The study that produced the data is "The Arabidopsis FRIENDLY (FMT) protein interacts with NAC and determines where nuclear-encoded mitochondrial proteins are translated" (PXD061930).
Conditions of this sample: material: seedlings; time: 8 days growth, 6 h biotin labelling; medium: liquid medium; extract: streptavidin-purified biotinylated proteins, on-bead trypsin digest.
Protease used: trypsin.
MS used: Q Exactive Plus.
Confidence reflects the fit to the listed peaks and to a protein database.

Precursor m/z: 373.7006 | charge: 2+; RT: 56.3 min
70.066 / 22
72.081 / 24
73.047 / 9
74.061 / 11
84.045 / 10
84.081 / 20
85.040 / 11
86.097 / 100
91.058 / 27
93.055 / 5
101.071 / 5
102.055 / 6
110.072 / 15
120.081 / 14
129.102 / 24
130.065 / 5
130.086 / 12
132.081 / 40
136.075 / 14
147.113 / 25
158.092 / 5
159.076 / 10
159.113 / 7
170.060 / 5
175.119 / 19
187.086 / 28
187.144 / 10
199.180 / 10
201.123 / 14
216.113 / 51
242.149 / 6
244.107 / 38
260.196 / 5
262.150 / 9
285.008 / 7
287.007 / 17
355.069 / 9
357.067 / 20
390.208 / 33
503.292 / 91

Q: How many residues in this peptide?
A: The peptide is 7 residues long.

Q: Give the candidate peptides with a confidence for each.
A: GWLGSAR
Chance of being right: 90%

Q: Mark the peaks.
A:
  86.097 imm(L/I)
  503.292 y(5)
  216.113 a(2)
  244.107 b(2)
  390.208 y(4)
  175.119 y(1)
  159.076 int(SA)
  158.092 y(1)-NH3